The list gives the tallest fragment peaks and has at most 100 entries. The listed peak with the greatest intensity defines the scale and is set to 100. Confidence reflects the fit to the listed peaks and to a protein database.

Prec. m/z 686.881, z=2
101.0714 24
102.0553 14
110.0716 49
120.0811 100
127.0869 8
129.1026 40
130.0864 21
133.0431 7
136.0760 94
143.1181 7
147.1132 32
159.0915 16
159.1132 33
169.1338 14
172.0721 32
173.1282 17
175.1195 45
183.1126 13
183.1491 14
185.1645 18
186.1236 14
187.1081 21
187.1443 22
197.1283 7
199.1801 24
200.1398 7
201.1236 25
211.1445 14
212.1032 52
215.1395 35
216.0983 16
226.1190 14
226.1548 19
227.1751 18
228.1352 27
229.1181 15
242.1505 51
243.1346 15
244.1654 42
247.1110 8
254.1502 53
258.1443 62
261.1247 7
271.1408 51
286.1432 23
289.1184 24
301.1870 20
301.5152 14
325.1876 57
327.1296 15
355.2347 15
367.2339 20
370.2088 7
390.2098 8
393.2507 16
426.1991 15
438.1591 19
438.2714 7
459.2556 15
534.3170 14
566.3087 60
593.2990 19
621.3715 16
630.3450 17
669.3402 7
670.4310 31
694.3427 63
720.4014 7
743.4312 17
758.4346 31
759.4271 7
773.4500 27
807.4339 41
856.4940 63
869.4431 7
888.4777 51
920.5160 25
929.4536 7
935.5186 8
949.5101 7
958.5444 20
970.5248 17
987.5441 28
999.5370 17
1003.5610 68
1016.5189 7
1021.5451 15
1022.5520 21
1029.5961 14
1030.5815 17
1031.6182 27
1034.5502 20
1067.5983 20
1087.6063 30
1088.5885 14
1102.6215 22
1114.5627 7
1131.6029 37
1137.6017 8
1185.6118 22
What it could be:
1. AGIPNLITADM[+15.9949]IK [almost certain, 99%]
Explained intensity: 20% | Bonds covered: 7 of 12 | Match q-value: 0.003 | Neutral mass: 1371.747 Da
Interpreted peaks: 101.07 -> a2, 129.10 -> y1-H2O, 130.09 -> y1-NH3, 147.11 -> y1, 242.15 -> b3, 390.21 -> y3-NH3, 566.31 -> y10²⁺, 593.30 -> y5, 630.35 -> y6-CH4SO, 694.34 -> y6, 743.43 -> y7-CH4SO, 807.43 -> y7, 920.52 -> y8, 949.51 -> b10-NH3, 1034.55 -> y9, 1131.60 -> y10

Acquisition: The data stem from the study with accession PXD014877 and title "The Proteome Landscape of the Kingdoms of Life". Recorded for this sample: organism: Gallus gallus; fraction: high-pH fraction 7. The digestion used trypsin. Setup: Q Exactive, HCD.